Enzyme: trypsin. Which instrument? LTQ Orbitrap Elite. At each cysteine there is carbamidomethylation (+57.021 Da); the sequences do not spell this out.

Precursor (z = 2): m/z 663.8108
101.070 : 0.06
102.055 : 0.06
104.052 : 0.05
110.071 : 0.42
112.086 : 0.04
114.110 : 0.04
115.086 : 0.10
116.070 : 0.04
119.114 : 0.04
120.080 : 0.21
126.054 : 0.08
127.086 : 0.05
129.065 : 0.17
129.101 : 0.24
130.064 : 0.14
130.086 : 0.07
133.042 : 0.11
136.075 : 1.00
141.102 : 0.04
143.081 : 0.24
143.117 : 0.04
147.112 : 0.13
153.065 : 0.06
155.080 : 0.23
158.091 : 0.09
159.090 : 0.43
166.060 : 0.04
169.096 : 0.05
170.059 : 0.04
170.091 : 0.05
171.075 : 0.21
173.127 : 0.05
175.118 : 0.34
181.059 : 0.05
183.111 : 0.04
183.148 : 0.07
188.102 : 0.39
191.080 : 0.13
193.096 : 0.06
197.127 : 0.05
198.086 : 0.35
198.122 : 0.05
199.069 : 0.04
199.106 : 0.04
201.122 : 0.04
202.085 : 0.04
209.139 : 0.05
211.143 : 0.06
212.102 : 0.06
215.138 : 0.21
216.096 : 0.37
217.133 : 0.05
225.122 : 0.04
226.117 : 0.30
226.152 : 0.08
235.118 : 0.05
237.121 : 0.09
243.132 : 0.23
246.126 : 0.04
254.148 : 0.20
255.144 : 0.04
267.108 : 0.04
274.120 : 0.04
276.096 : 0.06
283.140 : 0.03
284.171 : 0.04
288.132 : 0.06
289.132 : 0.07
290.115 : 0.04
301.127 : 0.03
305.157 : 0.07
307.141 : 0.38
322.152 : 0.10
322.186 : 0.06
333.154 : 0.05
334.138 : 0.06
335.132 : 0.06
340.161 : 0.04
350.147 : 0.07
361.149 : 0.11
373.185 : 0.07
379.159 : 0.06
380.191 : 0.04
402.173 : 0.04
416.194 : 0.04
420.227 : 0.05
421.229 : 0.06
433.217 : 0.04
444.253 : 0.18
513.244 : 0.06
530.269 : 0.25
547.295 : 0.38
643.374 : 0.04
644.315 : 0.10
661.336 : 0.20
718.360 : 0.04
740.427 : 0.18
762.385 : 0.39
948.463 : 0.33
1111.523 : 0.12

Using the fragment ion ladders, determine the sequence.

At charge 2+, a precursor m/z of 663.8108 gives a neutral mass of 1325.607 Da.

y series, C-terminal residue first, counted from water plus a proton (19.018):
y1 175.118: +156.100 = R
y2 322.186: +147.068 = F
y4 547.295: +225.109 = a gap that could be P + Q
y5 661.336: +114.041 = N
y6 762.385: +101.049 = T
y7 948.463: +186.078 = W
y8 1111.523: +163.060 = Y
MH+ minus the last y ion: 215.09 = a gap that could be N + T, or Q + S

b series, read from the N-terminus, starting from a proton (1.007):
b2 216.096: +215.089 = a gap that could be N + T, or Q + S
b3 379.159: +163.063 = Y

These steps get as far as <215.089>YWTN<225.109>FR, leaving the gaps open.

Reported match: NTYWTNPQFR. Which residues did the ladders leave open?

- NT: calculated 215.091, observed 215.089
- PQ: calculated 225.111, observed 225.109
The whole peptide comes to 1325.615 Da, against 1325.607 measured.

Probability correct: 99%
Ion assignments:
* 175.118 = y1
* 322.186 = y2
* 547.295 = y4
* 661.336 = y5
* 762.385 = y6
* 948.463 = y7
* 1111.523 = y8
* 216.096 = b2
* 379.159 = b3
* 158.091 = y1-NH3
* 305.157 = y2-NH3
* 433.217 = y3-NH3
* 530.269 = y4-NH3
* 644.315 = y5-NH3
* 373.185 = y6-NH3 2+
* 198.086 = b2-H2O
* 199.069 = b2-NH3
* 361.149 = b3-H2O
* 188.102 = a2
* 198.122 = int PQ-CO
* 212.102 = int NP
* 226.117 = int PQ
* 288.132 = int WT
* 322.152 = int YW-CO
* 340.161 = int NPQ
* 350.147 = int YW
* 402.173 = int WTN
* 101.070 = immonium Q
* 112.086 = immonium R-NH3
* 120.080 = immonium F
* 136.075 = immonium Y
* 159.090 = immonium W